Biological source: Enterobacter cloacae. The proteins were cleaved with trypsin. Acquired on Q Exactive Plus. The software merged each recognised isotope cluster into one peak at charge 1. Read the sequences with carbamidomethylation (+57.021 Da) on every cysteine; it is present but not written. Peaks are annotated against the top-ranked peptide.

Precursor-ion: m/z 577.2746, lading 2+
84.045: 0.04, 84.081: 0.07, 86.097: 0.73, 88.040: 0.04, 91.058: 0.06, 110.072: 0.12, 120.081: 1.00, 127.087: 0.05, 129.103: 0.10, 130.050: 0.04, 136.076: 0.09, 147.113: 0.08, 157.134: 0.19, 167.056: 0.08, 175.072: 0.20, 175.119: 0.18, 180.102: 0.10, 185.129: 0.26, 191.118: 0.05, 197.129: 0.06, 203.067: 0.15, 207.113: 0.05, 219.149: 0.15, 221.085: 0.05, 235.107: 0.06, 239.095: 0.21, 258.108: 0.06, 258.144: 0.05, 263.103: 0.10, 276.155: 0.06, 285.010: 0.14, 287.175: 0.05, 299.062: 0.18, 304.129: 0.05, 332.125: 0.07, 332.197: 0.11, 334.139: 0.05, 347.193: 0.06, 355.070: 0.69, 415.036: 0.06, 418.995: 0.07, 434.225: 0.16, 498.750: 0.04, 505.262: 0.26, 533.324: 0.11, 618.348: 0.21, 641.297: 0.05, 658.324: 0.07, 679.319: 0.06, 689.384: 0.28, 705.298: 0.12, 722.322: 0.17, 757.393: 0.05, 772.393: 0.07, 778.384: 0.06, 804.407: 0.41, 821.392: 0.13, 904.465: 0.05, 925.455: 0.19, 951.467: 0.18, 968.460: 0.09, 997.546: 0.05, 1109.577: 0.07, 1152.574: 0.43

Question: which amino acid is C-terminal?
Lysine, i.e. K.

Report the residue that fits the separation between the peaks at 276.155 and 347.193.
Taking the difference yields 71.038, in agreement with alanine (A), residue mass 71.037.

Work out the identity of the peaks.
84.045	immonium E-H2O
84.081	immonium K-NH3
86.097	immonium L/I
88.040	a1
120.081	immonium F
129.103	y1-H2O
147.113	y1
157.134	internal AL-CO
175.072	a2
185.129	internal AL
203.067	b2
207.113	internal SF-CO
235.107	internal SF
258.144	y2-H2O
263.103	internal FD
276.155	y2
332.125	b3-H2O
334.139	internal FDA
347.193	y3
434.225	y4
505.262	y5
618.348	y6
689.384	y7
804.407	y8

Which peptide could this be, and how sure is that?
DSFDALASAEK (0.99)